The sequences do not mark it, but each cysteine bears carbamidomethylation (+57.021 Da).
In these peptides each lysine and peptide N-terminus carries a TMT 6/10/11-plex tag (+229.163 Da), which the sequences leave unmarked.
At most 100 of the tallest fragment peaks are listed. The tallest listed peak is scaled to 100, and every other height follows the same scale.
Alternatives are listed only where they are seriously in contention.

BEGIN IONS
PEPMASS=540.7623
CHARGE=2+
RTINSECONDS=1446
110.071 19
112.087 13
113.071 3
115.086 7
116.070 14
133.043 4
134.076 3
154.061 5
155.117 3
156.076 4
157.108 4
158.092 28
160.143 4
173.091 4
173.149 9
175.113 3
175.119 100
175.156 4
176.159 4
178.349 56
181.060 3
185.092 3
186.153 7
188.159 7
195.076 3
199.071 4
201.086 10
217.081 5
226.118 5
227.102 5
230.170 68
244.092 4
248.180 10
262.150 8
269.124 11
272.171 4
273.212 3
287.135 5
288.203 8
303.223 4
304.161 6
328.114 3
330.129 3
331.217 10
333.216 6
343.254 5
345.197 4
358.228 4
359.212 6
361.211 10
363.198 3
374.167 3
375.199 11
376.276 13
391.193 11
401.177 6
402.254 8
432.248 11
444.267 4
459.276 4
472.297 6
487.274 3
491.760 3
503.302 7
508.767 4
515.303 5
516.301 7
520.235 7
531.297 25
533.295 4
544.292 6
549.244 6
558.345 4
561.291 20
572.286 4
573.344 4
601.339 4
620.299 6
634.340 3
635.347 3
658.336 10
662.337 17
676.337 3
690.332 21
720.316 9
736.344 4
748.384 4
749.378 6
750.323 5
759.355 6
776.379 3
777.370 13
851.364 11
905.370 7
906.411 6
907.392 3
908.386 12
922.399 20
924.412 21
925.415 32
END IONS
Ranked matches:
#1 MAEESER (prob. 99%)
Modifications: only the fixed ones
Calculated monoisotopic mass: 1079.5120 Da
Explained intensity: 39%
Measured neutral mass: 1079.510 Da
Order taken from the database: none
Marked peaks: Imm-R-NH3 (112.087); y1-H2O (157.108); y1-NH3 (158.092); y1 (175.119); intact tag (230.170); y2-NH3 (287.135); y2 (304.161); int(AEE) (330.129); a1 (333.216); b1 (361.211); y3-NH3 (374.167); y3 (391.193); b2 (432.248); y4 (520.235); a3 (533.295); b3 (561.291); a4 (662.337); b4 (690.332); y6 (720.316); b5-H2O (759.355); b5 (777.370); b6 (906.411)

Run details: The study's record names Homo sapiens and Mus musculus. Experimental condition: material: patient-derived xenograft tumor; clinical group: ER-positive breast cancer; fraction: 05. Proteins were digested with trypsin. Acquired on LTQ Orbitrap with HCD.